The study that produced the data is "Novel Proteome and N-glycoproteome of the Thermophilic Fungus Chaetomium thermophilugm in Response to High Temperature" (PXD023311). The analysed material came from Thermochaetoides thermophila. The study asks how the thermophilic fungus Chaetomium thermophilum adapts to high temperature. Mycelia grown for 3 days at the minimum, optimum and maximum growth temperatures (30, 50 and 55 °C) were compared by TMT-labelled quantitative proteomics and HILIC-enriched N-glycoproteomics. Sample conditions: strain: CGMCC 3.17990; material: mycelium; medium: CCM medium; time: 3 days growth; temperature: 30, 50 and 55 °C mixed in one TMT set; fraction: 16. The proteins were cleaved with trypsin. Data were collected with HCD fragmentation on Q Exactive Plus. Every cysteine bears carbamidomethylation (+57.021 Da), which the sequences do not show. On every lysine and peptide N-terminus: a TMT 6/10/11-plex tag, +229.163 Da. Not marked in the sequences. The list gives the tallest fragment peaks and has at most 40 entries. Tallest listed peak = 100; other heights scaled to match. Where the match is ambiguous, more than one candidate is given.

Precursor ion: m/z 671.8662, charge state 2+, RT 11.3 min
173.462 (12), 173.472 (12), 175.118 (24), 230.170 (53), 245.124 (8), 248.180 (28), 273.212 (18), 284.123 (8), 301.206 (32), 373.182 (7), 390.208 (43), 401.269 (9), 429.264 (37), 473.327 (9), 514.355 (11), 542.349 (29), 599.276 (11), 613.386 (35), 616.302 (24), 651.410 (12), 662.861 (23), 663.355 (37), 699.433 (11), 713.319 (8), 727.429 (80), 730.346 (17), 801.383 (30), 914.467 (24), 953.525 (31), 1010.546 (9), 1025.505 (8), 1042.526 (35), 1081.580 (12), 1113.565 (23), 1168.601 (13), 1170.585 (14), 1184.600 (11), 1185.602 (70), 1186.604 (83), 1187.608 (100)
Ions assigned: 175.118 y1 | 230.170 tag ion | 245.124 y2-NH3 | 273.212 a1 | 284.123 internal-PEG | 301.206 b1 | 373.182 y4-NH3 | 390.208 y4 | 401.269 a2 | 429.264 b2 | 514.355 a3 | 542.349 b3 | 599.276 y6-NH3 | 613.386 b4 | 616.302 y6 | 662.861 parent-H2O^2 | 663.355 parent-NH3^2 | 699.433 a5 | 713.319 y7-NH3 | 727.429 b5 | 730.346 y7 | 801.383 y8 | 914.467 y9 | 953.525 b7 | 1010.546 b8 | 1025.505 y10-NH3 | 1042.526 y10 | 1081.580 b9
Candidate peptides:
  AQLANPEGASR	0.99
Mods: only the fixed ones; Chemical formula: C53[13C]4H96N17[15N]O19; Monoisotopic mass: 1341.7204 Da; Error: -1.9 ppm; Cleavages seen: 9 of 10; Protein match: Putative vacuolar protein sorting-associated protein (CTHT_0023300, G0S4R9); Position in protein: 315-325; Taxon: Chaetomium thermophilum; Stretches of unproven order: P6-E7